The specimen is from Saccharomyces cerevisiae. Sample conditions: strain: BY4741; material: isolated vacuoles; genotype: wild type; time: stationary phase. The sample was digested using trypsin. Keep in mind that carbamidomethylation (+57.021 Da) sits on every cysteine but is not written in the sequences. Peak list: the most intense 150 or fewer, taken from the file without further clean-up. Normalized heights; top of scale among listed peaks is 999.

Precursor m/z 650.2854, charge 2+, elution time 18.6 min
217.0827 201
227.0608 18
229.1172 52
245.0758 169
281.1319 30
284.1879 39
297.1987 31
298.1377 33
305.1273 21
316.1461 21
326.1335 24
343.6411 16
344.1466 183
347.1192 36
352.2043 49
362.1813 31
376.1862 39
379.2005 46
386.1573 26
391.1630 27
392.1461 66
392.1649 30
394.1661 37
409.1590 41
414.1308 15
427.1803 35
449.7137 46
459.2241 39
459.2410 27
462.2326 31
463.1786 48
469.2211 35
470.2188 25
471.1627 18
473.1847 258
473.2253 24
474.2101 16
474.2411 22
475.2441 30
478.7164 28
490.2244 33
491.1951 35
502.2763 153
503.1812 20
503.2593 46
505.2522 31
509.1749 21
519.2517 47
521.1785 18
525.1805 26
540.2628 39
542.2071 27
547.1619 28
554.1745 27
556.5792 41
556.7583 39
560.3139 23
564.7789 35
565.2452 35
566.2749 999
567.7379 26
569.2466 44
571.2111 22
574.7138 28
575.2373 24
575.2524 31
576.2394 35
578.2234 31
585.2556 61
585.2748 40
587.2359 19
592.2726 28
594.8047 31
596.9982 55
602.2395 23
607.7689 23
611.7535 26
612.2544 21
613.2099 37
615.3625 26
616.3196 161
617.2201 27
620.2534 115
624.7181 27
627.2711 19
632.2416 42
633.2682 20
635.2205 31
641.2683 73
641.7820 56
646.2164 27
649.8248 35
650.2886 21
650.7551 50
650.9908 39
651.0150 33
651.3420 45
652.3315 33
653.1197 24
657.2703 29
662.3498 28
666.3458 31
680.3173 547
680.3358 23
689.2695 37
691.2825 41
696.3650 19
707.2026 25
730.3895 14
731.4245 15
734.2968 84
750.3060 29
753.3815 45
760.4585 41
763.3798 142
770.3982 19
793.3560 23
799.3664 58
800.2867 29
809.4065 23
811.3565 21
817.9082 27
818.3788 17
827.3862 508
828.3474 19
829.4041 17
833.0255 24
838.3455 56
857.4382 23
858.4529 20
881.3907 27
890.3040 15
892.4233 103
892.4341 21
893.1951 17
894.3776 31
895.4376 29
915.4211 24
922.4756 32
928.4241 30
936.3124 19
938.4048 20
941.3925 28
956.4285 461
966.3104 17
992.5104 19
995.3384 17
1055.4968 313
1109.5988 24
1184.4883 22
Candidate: DEVEFNPFM[+15.9949]R
Confidence: high
PTMs: oxidation on M9
Formula: C57H82N14O19S
Theoretical neutral mass: 1298.5601 Da
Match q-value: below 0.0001
Source protein: Hydroxyacylglutathione hydrolase, cytoplasmic isozyme (GLO2, Q05584)
Organism: Saccharomyces cerevisiae
Observed mass: 1298.556 Da
Annotated peaks:
a2 217.0827
int(EV) 229.1172
b2 245.0758
y2-NH3 305.1273
a3 316.1461
b3-H2O 326.1335
b3 344.1466
int(VEF) 376.1862
int(EFN) 391.1630
int(PFM[+15.9949]) 392.1649
y3 469.2211
b4 473.1847
y7++ 478.7164
y4-CH4SO 502.2763
y8-H2O++ 519.2517
y4 566.2749
b5-H2O 602.2395
y5-CH4SO 616.3196
b5 620.2534
prec++ 650.2886
y5 680.3173
b6 734.2968
y6 827.3862
y7-CH4SO 892.4341
y7 956.4285
y8 1055.4968